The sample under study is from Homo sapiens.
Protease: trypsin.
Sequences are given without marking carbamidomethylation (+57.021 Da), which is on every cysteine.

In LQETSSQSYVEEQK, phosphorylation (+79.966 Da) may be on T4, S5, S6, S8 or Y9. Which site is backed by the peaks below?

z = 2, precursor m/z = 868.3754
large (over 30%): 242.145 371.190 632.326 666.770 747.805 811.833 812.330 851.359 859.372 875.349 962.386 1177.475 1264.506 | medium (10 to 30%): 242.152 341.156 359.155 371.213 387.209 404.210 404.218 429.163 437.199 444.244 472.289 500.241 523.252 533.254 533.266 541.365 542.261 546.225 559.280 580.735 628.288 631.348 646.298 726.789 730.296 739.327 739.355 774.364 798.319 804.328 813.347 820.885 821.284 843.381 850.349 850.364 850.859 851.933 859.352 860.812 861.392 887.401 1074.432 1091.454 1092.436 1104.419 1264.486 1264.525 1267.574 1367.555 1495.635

Result: site Y9, LQETSSQSY[Phospho]VEEQK. The site that agrees with b8 at 861.392 and y6 at 875.349 is Y9 and not S8. Ion evidence (b7 at 774.364, y6 at 875.349 and y7 at 962.386) fits Y9, not S6. Evidence: y6 at 875.349, y7 at 962.386 and y9 at 1177.475. Fits Y9. Does not fit S5.

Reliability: firm
Matched peaks: 242.152 -> b2; 359.155 -> int(QET); 371.190 -> b3; 404.210 -> y3; 533.254 -> y4; 559.280 -> b5; 580.735 -> y9-NH3^2; 628.288 -> b6-H2O; 632.326 -> y5; 646.298 -> b6; 747.805 -> y12^2; 774.364 -> b7; 811.833 -> y13^2; 812.330 -> y13^2 M+1; 843.381 -> b8-H2O; 859.372 -> parent-H2O^2; 861.392 -> b8; 875.349 -> y6; 962.386 -> y7; 1104.419 -> b9; 1177.475 -> y9; 1264.506 -> y10